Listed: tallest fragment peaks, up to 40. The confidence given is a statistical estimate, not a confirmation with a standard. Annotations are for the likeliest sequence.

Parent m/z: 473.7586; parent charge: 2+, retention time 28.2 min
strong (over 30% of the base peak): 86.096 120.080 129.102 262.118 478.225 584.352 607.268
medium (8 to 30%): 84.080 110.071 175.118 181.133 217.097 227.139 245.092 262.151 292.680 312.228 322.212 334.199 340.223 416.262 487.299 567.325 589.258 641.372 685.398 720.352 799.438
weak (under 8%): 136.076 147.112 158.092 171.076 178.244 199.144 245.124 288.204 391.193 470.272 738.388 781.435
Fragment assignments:
mz,ion
584.352,y5
120.080,immonium F
262.118,b2
86.096,immonium L/I
685.398,y6
292.680,y5^2
175.118,y1
487.299,y4
245.092,b2-17
799.438,y7
334.199,y6-18^2
416.262,y3
567.325,y5-17
288.204,y2
158.092,y1-17
470.272,y4-17
781.435,y7-18
ID: FNTPAQLR - secure
Monoisotopic mass: 945.5032 Da
Precursor mass error: -0.6 ppm
Explained intensity: 51%
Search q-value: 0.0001
Protein: Large ribosomal subunit protein uL13 (rplM, A0A0H5AZI5)
Protein positions: 91-98
Organism: Prevotella intermedia
Precursor neutral mass: 945.503 Da

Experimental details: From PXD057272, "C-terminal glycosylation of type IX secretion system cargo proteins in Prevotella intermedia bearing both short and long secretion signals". Sample: Prevotella intermedia ATCC 25611 = DSM 20706. The proteins had been digested by trypsin. The instrument in this experiment was Orbitrap Fusion Lumos.